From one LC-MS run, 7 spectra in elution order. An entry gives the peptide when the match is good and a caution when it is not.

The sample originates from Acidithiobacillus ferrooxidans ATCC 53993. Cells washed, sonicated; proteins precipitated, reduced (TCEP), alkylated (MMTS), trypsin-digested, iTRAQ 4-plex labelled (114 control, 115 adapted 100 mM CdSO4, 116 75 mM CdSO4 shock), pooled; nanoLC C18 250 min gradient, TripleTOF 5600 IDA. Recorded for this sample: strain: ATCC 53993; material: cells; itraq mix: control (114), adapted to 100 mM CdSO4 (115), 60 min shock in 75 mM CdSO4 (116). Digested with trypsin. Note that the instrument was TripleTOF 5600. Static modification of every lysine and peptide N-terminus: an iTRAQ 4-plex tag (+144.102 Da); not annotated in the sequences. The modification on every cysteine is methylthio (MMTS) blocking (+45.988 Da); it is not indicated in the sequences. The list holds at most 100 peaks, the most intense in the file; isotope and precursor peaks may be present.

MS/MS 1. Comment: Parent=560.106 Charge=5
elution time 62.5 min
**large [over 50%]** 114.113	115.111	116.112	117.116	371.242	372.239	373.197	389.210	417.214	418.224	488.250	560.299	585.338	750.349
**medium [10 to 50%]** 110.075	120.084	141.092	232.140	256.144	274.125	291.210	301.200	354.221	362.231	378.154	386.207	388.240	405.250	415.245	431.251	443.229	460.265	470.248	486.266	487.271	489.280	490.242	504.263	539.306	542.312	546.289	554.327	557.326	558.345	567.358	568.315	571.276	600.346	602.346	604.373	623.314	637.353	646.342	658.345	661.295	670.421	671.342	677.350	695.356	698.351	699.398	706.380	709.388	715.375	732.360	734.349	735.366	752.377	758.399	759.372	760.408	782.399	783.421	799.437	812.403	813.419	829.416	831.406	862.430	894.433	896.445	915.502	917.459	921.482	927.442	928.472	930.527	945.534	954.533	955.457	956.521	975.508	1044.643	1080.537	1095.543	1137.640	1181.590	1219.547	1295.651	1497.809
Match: unknown
Precursor neutral mass: 2795.494 Da

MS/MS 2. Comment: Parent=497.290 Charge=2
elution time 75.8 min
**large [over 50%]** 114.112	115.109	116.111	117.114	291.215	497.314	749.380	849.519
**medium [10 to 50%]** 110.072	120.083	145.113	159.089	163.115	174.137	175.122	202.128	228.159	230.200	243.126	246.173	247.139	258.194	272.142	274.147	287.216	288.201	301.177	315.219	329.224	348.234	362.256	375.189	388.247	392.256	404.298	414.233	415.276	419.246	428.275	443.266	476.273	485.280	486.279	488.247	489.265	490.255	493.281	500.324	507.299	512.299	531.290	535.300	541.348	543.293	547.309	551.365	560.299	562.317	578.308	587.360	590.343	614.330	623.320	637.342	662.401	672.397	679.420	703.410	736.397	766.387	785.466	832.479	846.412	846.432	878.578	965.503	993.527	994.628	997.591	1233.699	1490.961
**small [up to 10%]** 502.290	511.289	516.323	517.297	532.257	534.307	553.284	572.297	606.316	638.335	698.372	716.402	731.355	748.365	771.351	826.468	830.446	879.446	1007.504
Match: unknown
Precursor neutral mass: 992.565 Da

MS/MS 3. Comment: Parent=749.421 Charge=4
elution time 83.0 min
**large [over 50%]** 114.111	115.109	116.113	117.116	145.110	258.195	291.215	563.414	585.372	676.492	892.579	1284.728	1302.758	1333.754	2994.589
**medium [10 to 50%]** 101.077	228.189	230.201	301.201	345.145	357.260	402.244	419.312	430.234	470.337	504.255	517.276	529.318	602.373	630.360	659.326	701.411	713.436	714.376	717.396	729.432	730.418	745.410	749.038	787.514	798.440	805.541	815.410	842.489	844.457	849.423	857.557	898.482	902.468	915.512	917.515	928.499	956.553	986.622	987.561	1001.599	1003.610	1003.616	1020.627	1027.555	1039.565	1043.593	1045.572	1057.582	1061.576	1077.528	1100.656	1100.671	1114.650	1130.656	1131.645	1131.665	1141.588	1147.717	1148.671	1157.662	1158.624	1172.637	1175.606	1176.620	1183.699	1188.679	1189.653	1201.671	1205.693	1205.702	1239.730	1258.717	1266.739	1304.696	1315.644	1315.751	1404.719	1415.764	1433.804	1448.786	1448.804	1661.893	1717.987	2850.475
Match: none found
Precursor neutral mass: 2993.655 Da

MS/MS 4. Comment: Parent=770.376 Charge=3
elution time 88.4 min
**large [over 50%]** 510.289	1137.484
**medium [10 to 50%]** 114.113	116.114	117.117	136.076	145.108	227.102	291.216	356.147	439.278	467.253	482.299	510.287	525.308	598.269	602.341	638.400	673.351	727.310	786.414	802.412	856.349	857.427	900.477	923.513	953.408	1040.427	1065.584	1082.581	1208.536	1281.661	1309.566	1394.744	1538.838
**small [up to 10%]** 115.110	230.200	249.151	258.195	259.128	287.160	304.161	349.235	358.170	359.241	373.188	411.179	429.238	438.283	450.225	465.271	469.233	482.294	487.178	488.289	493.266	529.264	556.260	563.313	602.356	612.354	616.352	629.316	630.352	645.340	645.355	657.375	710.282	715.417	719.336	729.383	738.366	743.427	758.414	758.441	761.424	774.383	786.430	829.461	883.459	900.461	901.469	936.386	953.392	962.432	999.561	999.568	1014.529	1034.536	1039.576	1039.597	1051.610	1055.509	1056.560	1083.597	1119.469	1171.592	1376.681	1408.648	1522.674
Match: unidentified
Precursor neutral mass: 2308.106 Da

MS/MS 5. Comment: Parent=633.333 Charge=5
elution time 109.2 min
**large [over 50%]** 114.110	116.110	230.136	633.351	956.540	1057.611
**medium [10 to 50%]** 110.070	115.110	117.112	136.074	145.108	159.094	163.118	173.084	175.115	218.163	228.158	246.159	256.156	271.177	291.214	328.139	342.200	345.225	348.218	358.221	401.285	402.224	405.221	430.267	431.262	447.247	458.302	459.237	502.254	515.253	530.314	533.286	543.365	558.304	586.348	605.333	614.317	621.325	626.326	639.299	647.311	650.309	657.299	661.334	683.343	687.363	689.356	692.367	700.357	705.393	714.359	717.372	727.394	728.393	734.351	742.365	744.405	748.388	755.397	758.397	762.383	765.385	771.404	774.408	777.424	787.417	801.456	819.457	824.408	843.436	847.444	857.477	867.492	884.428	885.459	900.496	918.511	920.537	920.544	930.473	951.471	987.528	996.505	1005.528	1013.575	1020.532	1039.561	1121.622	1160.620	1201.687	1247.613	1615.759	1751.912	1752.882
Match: no confident match
Precursor neutral mass: 3161.629 Da

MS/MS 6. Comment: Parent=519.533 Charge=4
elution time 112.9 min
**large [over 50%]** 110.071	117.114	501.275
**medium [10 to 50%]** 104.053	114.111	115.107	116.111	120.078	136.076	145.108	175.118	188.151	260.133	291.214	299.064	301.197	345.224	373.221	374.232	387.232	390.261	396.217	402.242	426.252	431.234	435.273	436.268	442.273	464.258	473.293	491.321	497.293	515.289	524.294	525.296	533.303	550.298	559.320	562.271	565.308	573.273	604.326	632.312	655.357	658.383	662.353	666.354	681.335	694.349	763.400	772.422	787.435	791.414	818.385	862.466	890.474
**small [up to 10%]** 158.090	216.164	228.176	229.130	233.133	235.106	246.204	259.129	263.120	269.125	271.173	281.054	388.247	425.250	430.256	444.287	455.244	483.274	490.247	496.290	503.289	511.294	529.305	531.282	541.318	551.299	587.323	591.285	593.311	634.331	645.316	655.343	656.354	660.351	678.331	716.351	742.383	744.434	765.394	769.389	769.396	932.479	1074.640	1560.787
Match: DMVLGM[+15.9949]RILNGQGEILR
ID confidence: 35%
Alternative assignments: another sequence or form, 65%
Precursor neutral mass: 2074.103 Da
Assignments:
104.053	imm. M
114.111	tag reporter
115.107	tag reporter
116.111	tag reporter
117.114	tag reporter
145.108	tag ion
158.090	y1-17
175.118	y1
260.133	b1
271.173	y2-17
490.247	b3
515.289	parent-17^4+
529.305	y14^3+
660.351	b5
772.422	y7

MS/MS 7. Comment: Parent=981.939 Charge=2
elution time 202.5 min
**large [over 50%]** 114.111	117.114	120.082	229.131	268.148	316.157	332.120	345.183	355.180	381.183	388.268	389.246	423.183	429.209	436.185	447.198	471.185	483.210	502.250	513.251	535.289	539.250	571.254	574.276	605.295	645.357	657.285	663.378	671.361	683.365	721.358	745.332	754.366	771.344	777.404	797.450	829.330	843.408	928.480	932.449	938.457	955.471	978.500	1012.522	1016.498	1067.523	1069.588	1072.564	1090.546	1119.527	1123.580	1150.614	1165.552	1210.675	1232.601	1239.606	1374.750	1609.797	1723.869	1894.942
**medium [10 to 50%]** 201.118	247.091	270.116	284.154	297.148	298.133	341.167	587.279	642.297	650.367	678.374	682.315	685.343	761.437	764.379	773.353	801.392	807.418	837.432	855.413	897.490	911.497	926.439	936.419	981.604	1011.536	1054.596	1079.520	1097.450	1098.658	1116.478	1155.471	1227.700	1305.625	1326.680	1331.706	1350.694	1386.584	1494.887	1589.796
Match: unidentified
Precursor neutral mass: 1961.863 Da